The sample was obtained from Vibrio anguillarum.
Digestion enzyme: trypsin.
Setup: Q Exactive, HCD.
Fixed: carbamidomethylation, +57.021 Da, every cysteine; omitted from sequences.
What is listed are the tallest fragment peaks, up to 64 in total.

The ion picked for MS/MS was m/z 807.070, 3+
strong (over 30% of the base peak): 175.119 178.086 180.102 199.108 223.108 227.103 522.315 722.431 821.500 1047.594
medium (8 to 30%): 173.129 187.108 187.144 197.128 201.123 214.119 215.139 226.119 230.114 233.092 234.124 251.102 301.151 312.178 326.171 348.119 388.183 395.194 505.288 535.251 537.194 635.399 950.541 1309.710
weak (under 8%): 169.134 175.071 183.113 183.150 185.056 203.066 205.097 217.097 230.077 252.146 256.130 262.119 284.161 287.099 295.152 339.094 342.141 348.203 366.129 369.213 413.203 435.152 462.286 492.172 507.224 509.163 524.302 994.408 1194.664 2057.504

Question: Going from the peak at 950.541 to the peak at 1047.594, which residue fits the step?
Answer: Difference 97.053, in line with proline (P) (residue mass 97.053).

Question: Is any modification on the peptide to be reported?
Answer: No reportable modification.

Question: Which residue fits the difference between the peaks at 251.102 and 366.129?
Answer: The observed gap, 115.027, agrees with the residue mass of aspartate (D), 115.027.

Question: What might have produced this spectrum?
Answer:
  YSDNGSTLSSVNFPEVSLPIHR (99%)

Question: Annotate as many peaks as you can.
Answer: 173.129: int. LS-CO | 175.071: int. SS | 175.119: y1 | 183.113: int. LS-H2O | 185.056: int. SD-H2O | 187.108: int. SV | 187.144: int. TL-CO | 197.128: int. TL-H2O | 199.108: int. PE-CO | 201.123: int. LS | 203.066: int. SD | 214.119: int. VN | 215.139: int. TL | 223.108: a2 | 227.103: int. PE | 230.077: int. DN | 233.092: b2-H2O | 234.124: int. NF-CO | 251.102: b2 | 262.119: int. NF | 287.099: int. DNG | 295.152: y2-NH3 | 301.151: int. SVN | 312.178: y2 | 326.171: int. PEV | 348.119: b3-H2O | 348.203: int. PIH | 366.129: b3 | 388.183: int. SSVN | 413.203: int. PEVS | 505.288: y4-NH3 | 522.315: y4 | 524.302: y9++ | 537.194: b5 | 635.399: y5 | 722.431: y6 | 821.500: y7 | 950.541: y8 | 994.408: b10-H2O | 1047.594: y9 | 1194.664: y10

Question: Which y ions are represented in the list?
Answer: y1, y2, y4, y5, y6, y7, y8, y9 and y10.

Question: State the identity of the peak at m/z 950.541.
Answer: m/z 950.541 is assigned as y8, that is, the last 8 residues (EVSLPIHR), charge 1+.